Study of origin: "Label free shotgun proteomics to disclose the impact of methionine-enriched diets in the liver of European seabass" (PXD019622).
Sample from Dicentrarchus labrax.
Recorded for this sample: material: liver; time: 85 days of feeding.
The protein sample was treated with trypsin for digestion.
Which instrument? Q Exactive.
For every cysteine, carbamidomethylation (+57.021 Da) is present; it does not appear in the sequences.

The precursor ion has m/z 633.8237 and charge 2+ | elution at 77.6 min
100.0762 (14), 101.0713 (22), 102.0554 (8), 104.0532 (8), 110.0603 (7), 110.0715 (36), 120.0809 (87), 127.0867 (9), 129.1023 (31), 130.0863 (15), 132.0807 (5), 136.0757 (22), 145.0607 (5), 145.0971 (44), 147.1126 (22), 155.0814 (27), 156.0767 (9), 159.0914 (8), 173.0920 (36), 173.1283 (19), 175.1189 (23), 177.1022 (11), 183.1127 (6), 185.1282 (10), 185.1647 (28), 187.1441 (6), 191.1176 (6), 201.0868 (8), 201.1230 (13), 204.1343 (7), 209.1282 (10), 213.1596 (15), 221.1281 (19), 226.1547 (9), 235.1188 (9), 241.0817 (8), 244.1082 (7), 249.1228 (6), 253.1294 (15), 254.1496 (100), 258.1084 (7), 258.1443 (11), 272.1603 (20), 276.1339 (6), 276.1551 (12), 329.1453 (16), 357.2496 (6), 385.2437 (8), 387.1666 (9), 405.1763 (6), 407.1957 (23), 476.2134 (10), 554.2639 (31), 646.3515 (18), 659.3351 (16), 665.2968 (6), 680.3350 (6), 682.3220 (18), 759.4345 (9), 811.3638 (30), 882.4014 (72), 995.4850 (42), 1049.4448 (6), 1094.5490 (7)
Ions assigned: Imm-Q at 101.0713 | Imm-E at 102.0554 | Imm-M at 104.0532 | Imm-F at 120.0809 | y1-H2O+ at 129.1023 | y1-NH3+ at 130.0863 | a2+ at 145.0971 | y1+ at 147.1126 | b2-H2O+ at 155.0814 | b2+ at 173.0920 | internal TV-CO at 173.1283 | internal TV-H2O at 183.1127 | internal LA at 185.1282 | internal VL-CO at 185.1647 | internal AE at 201.0868 | internal TV at 201.1230 | internal VL at 213.1596 | b3-H2O+ at 254.1496 | internal EQ at 258.1084 | y2-H2O+ at 258.1443 | b3+ at 272.1603 | internal QF at 276.1339 | y2+ at 276.1551 | internal AEQ at 329.1453 | a4+ at 357.2496 | b4+ at 385.2437 | internal EQF-H2O at 387.1666 | internal EQF at 405.1763 | y3+ at 407.1957 | internal AEQF at 476.2134 | y4+ at 554.2639 | y5-NH3+ at 665.2968 | y5+ at 682.3220 | y6+ at 811.3638 | y7+ at 882.4014 | y8+ at 995.4850 | y9+ at 1094.5490
Rank 1: ATVLAEQFMEK
Probability correct: 99%
Modified residues: none
Chemical formula: C56H91N13O18S
Calculated monoisotopic mass: 1265.6326 Da
Error: +0.2 ppm
Backbone bonds with an ion: 9 of 10
Neutral mass: 1265.633 Da
Order not shown by the fragments: A1-T2